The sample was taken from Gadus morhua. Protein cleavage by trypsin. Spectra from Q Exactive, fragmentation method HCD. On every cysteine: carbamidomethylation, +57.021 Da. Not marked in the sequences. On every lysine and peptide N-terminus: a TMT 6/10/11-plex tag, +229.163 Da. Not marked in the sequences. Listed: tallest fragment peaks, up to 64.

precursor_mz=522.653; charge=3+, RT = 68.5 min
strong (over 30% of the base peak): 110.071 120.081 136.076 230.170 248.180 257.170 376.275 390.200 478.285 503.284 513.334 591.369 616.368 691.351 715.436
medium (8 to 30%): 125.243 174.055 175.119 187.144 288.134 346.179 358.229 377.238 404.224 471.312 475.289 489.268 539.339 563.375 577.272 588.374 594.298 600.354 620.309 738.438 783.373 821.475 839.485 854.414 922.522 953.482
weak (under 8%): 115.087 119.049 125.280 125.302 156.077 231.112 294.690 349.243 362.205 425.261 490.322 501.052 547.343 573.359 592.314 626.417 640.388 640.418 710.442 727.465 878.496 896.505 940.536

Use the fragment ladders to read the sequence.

The neutral mass is 1564.937 Da for the 3+ precursor at m/z 522.653.

y series read C-terminus first; origin at water plus a proton (19.018):
y1 376.275: +357.257 = K(+229.16)
y2 513.334: +137.059 = H
y3 626.417: +113.083 = L/I
y4 727.465: +101.048 = T
Mass difference, last y ion to MH+: 838.48 = a gap, left open

b series, read from the N-terminus, beginning at a proton (1.007):
b1 377.238: +376.231 = F with the terminal +229.16
b2 478.285: +101.047 = T
b3 591.369: +113.084 = L/I
b4 738.438: +147.069 = F
b5 839.485: +101.047 = T
b6 940.536: +101.051 = T
Between the last b ion and the whole peptide (MH+ - H2O): 607.40 = a gap, left open

Matched peptide: FTLFTTIHK. Calculated mass: 1564.938 Da. The steps do not tell L from I, so the letters chosen there are not shown by the ladders.

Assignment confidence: near certain, 99%
Peak labels: immonium H (110.071); immonium F (120.081); intact tag (230.170); y2^2 (257.170); a1 (349.243); internal TLF (362.205); y1 (376.275); b1 (377.238); b2 (478.285); y2 (513.334); a3 (563.375); b3-18 (573.359); b3 (591.369); y3 (626.417); y4-17 (710.442); y4 (727.465); b4 (738.438); b5-18 (821.475); b5 (839.485); b6-18 (922.522); b6 (940.536)